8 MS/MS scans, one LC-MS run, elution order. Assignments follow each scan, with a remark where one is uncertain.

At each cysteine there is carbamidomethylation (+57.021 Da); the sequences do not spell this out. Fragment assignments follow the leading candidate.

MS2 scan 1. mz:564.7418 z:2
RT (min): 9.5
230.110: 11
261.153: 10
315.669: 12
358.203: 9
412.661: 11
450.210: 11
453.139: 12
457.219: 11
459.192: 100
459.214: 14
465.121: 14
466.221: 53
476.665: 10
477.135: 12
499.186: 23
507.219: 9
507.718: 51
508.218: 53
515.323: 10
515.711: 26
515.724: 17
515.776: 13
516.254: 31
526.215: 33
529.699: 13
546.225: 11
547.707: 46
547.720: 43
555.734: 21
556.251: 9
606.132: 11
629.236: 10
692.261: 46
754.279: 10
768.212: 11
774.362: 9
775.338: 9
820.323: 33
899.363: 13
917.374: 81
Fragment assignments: y2 +NK (261.153) | y5 +STY[Phospho] (692.261) | y7 +GA (820.323) | y8 +P (917.374) | y8^2 (459.192) | y9^2 +P (507.718) | y8-H2O (899.363) | b6-NH3 (507.219) | prec-H2O^2 (555.734) | y9^2+i (508.218)
Candidates, best first:
1. NPPGASTY[Phospho]NK - 98%

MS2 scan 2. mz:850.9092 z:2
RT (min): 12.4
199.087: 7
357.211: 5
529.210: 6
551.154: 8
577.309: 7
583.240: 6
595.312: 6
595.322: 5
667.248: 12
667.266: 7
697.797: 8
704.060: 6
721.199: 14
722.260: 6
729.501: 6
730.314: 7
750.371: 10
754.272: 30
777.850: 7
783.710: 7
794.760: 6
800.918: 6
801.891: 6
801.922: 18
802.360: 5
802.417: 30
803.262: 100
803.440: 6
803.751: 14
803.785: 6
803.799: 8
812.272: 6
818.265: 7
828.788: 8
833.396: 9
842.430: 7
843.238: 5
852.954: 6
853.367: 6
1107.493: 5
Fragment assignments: y8 (842.430) | y13^2 (730.314) | b3 +KID (357.211) | b5 +TH (595.322) | b14^2 (777.850) | b5-H2O (577.309) | prec-H3PO4^2 (801.922) | prec-H3PO4^2+i (802.417)
Candidates, best first:
1. KIDTHPS[Phospho]PSHSSTVK - 85%

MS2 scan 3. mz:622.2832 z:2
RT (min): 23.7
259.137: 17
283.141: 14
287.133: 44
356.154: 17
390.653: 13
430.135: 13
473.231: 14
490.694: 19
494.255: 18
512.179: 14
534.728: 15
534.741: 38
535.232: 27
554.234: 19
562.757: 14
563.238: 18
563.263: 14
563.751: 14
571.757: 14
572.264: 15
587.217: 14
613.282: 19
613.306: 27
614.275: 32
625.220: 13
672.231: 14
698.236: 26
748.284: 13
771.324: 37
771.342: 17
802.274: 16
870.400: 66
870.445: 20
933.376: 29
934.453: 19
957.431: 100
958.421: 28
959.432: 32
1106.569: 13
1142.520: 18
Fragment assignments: y5 (771.324) | y6 +V (870.400) | y7 +S (957.431) | y9 +GQ (1142.520) | y9^2 (571.757) | b3 +TGQ (287.133) | b5 +SV (473.231) | y8-NH3^2 (534.728) | y9-H2O^2 (562.757) | y9-NH3^2 (563.238) | b4-H2O (356.154) | a3 (259.137) | prec-H2O^2 (613.282) | int. SVY[Phospho] (430.135) | int. Y[Phospho]MHL (625.220) | y9-H2O^2+i (563.263)
Candidates, best first:
1. TGQSVY[Phospho]MHLK - 90%

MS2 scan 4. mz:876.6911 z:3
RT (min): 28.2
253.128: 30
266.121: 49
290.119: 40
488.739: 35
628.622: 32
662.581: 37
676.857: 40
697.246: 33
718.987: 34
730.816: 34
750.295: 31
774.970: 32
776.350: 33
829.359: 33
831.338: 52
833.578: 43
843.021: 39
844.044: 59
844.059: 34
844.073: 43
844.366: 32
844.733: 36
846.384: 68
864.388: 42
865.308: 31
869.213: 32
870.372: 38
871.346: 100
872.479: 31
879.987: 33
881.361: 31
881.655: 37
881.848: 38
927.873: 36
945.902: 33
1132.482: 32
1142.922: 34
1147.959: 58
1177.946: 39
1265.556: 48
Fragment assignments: y7 (831.338) | y15^2 (881.848) | b15^2 (927.873)
Candidates, best first:
1. WMEQYQHQPMADDHGY[Phospho]DAVAR - 60%

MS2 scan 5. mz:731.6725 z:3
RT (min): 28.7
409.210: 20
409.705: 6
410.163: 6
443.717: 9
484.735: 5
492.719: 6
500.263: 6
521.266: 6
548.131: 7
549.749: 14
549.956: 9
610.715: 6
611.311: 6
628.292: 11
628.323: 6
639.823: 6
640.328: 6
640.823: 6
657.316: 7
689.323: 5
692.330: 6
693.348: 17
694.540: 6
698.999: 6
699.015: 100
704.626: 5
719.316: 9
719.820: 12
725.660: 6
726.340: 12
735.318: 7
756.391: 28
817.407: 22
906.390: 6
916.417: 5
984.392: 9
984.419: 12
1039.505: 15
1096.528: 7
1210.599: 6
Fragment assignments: y8 (817.407) | y8^2 (409.210) | y9 +S[Phospho] (984.392) | y14^2 (719.316) | y20^2 (984.419) | b8 (756.391) | b10^2 +PD (484.735) | b11 +A (1039.505) | b12 +G (1096.528) | y9-H3PO4^2 (443.717) | y10-H3PO4^2 (500.263) | b14-H3PO4^2 (639.823) | prec-H3PO4^3 (699.015) | prec-H2O^3 (725.660) | b14-H3PO4^2+i (640.328) | y14^2+i (719.820)
Candidates, best first:
1. KPGDASSLPDAGLS[Phospho]PGSQVDSK - 90%

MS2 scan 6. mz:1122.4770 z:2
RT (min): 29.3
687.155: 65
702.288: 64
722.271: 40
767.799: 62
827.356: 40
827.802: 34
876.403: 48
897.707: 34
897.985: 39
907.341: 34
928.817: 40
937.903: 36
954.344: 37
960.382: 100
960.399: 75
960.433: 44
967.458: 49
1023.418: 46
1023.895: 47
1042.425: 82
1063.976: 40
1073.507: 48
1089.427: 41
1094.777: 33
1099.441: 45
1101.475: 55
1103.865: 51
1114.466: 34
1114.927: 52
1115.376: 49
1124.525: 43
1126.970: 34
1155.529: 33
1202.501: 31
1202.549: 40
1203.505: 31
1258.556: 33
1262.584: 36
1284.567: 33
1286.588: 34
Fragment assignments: y8 (960.382) | y9 +E (1089.427) | y10 +L (1202.501) | b7 (702.288) | b11 (1042.425) | b12 +L (1155.529) | b13 +E (1284.567) | y15-H2O^2 (827.356) | y10+i (1203.505)
Candidates, best first:
1. SLAADDEGGPELEPDY[Phospho]GTATR - 55%

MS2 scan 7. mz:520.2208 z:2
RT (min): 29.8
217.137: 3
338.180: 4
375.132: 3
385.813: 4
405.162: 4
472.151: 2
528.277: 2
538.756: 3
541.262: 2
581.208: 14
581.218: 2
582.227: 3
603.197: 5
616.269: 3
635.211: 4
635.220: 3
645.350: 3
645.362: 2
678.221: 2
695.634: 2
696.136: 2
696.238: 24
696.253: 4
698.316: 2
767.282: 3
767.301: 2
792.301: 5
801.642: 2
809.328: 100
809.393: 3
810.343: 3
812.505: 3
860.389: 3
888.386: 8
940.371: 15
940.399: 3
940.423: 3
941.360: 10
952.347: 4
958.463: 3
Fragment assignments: y2 +YR (338.180) | y3 +Y[Phospho] (581.208) | y4 +D (696.238) | y5 +L (809.328) | y5^2 (405.162) | y6 +M (940.371) | y4-H2O (678.221) | y5-NH3 (792.301) | int. LDY[Phospho]Y (635.211)
Candidates, best first:
1. VMLDY[Phospho]YR - 90%
2. VMLDYY[Phospho]R - 5%
The site of the modification is ambiguous.

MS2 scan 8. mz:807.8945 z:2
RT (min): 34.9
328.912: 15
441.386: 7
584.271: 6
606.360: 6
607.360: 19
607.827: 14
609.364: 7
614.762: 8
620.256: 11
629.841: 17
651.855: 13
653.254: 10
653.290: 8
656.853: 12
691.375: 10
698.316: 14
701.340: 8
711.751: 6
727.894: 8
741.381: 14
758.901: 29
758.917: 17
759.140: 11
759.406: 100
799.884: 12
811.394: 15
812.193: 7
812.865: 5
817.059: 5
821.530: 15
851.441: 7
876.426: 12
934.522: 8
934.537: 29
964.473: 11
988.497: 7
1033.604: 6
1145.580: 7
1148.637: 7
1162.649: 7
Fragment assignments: y5 (606.360) | y8 +NLT (934.537) | y9 +V (1033.604) | y10 +E (1162.649) | y12-H3PO4^2 (651.855) | y13-H2O^2 (741.381) | prec-H3PO4^2 (758.901)
Candidates, best first:
1. DVAS[Phospho]EVNLTAYKPK - 90%

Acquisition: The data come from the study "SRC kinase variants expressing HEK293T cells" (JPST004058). Origin (species): Homo sapiens. The sample: strain: HEK293T; material: cell lysate; extract: TiO2 phosphopeptide enrichment. The digest was prepared with trypsin.